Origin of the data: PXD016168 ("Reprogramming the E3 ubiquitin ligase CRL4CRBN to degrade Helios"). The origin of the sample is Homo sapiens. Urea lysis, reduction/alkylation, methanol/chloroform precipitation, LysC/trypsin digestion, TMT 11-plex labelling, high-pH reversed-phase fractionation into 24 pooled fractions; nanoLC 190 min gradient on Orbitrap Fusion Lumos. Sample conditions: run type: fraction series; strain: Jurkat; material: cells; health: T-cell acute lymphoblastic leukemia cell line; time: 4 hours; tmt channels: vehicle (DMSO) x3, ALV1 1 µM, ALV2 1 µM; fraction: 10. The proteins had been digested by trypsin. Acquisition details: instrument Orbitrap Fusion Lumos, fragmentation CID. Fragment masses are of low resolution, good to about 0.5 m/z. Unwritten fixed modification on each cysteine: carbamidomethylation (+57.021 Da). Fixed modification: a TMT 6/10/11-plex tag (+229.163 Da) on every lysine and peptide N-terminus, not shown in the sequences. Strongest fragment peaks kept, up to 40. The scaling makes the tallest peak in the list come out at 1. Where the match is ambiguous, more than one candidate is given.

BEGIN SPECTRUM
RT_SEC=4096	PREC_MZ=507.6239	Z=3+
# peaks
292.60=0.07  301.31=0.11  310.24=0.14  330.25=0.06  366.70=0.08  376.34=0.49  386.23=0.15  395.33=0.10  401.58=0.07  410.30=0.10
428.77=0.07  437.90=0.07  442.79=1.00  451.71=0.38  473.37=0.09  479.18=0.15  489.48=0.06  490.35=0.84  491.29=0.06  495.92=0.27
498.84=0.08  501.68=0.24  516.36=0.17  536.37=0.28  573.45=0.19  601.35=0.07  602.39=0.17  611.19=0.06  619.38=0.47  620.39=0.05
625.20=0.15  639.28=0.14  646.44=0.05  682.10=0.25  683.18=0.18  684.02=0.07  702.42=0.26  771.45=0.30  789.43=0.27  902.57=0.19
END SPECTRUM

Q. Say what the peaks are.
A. y3++ = 310.24; y4++ = 366.70; y1+ = 376.34; b5-H2O++ = 386.23; b5++ = 395.33; y5++ = 410.30; b6-H2O++ = 442.79; b6++ = 451.71; y2-NH3+ = 473.37; y2+ = 490.35; y2+ M+1 = 491.29; precursor-H2O+++ = 501.68; b7++ = 516.36; b3+ or b8++ = 573.45; y3-H2O+ = 601.35; y3-NH3+ = 602.39; y3+ = 619.38; y3+ M+1 = 620.39; b4+ = 702.42; b5-H2O+ = 771.45; b5+ = 789.43; b6+ = 902.57

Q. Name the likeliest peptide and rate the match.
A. {"ETIESLENK": 0.99}

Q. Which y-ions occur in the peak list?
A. y1, y2, y3, y4 and y5.

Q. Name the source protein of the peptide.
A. Centrosomal protein of 135 kDa (CEP135, Q66GS9), residues 636 to 644.